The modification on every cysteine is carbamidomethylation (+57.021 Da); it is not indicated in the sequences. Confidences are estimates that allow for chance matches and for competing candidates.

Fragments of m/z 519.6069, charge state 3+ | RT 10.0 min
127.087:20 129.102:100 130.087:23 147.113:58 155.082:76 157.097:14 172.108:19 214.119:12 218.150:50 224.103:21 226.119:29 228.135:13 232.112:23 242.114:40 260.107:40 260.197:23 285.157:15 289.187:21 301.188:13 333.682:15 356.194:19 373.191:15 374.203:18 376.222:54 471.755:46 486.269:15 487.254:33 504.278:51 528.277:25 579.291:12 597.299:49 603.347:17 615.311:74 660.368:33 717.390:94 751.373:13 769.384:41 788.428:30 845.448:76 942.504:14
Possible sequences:
- KTGSPGSPGAGGVQSAAK (confidence 99%)
PTMs: none; Elemental formula: C64H109N21O24; Theoretical neutral mass: 1555.7954 Da; Precursor error: +2.2 ppm; Explained intensity: 88%; Bonds covered: 13 of 17; Protein: Dynein light intermediate chain (DYNC1LI2, A0ABI7W4X0); Location: 440-457; Organism: Felis catus; Observed mass: 1555.799 Da; Order not fixed by the main ion series: K1-S4, P5-G6
Fragment ions: y1 147.113 | y2 218.150 | y3 289.187 | y4 376.222 | y5 504.278 | y6 603.347 | y7 660.368 | y8 717.390 | y9 788.428 | y10 845.448 | y11 942.504 | y11++ 471.755 | b4 374.203 | b6 528.277 | b7 615.311 | b9 769.384 | y1-H2O 129.102 | y1-NH3 130.087 | y5-H2O 486.269 | y5-NH3 487.254 | b4-H2O 356.194 | b7-H2O 597.299 | b9-H2O 751.373 | int PG-CO 127.087 | int PG 155.082 | int GV 157.097 | int GGV 214.119 | int GSP-H2O 224.103 | int PGA 226.119 | int VQ 228.135 | int GSP 242.114 | int GVQ 285.157

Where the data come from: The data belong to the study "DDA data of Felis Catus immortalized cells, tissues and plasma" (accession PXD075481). organism=Felis catus. Resource study building a PeptideAtlas of the domestic cat proteome from immortalized feline cell lines, several tissues and serum using DDA proteomics. Tissues come from a single healthy cat, acquired as technical replicate runs; the aim is identification coverage, not comparison between groups. Conditions of this sample: material: brain tissue; health: healthy. Protein digestion was performed with trypsin. The instrument was Q Exactive HF, and the fragmentation method was HCD.